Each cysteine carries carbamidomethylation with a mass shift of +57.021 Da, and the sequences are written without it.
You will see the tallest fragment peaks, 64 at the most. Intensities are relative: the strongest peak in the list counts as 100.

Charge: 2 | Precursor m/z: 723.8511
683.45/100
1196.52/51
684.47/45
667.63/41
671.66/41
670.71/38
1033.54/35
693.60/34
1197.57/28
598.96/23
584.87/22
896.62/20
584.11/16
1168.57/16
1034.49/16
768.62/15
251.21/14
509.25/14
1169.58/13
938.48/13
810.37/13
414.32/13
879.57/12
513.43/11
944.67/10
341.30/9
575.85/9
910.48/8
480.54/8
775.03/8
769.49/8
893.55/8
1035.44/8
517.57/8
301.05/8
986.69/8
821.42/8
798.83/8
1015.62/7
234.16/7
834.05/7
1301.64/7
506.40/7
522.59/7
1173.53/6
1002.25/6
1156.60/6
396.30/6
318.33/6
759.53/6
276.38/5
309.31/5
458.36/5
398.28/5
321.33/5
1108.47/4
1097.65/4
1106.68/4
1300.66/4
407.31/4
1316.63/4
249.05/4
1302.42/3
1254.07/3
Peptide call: IHYHQMQSFQK
Certainty: 99%
Bond coverage: 9 of 10
From protein: Cholesterol side-chain cleavage enzyme, mitochondrial (Cyp11a1, Q9QZ82)
Position in protein: 71-81
Species: Mus musculus
Peak annotations: y4 = 509.25, y6 = 768.62, y7 = 896.62, y8 = 1033.54, y8++ = 517.57, y9 = 1196.52, y9++ = 598.96, y10++ = 667.63, b2 = 251.21, b3 = 414.32, b6 = 810.37, b7 = 938.48, b8++ = 513.43, b10 = 1300.66, y7-NH3 = 879.57, y8-H2O = 1015.62, y10-NH3 = 1316.63, b3-H2O = 396.30, a7 = 910.48, y6 isotope = 769.49, y8 isotope = 1034.49, y9 isotope = 1197.57

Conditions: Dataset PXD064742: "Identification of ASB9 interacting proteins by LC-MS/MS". The sample is from Mus musculus. Experimental condition: material: testis lysate; treatment: immunoprecipitation with anti-ASB9 antibody; extract: ASB9 immunoprecipitate, in-gel digest. Proteolytic enzyme: trypsin. Measurements were performed with LTQ Orbitrap Velos as the instrument. Expect fragment mass errors of up to 0.5 m/z.